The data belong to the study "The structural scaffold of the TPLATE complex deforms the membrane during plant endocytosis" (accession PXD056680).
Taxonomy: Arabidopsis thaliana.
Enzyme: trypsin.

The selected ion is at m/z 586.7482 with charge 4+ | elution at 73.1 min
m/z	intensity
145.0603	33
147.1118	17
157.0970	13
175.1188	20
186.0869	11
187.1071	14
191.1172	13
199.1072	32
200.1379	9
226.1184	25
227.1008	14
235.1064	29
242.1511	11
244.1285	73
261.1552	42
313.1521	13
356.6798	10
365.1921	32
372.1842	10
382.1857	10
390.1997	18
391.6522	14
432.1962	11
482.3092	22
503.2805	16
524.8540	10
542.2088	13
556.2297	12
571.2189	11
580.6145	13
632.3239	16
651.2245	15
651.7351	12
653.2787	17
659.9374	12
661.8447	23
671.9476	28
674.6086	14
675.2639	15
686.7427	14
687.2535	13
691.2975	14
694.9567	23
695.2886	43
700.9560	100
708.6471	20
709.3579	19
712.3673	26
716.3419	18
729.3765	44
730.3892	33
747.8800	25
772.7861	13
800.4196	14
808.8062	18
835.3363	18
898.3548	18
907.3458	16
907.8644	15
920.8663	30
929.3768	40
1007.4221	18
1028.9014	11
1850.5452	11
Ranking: {"SGVSGVTSFHSIC[+57.0215]GDAPEIENK and an iron(III) ion in place of three protons (+52.911 Da), position not fixed by the fragments": "90%"}
Annotation: 700.9560 [y19^3+], 244.1285 [b3], 729.3765 [y6], 261.1552 [y2], 929.3768 [y16^2+], 145.0603 [b2], 365.1921 [y6^2+], 199.1072 [PE-28 internal], 920.8663 [y16-17^2+], 235.1064 [SF internal], 671.9476 [y18^3+], 226.1184 [b3-18], 835.3363 [y14^2+], 390.1997 [y3], 1007.4221 [y18^2+], 147.1118 [y1], 503.2805 [y4], 632.3239 [y5], 187.1071 [VS internal], 227.1008 [PE internal], 800.4196 [y7], 157.0970 [GV internal], 772.7861 [b15^2+], 313.1521 [b4-18], 356.6798 [y6-17^2+], 372.1842 [y3-18]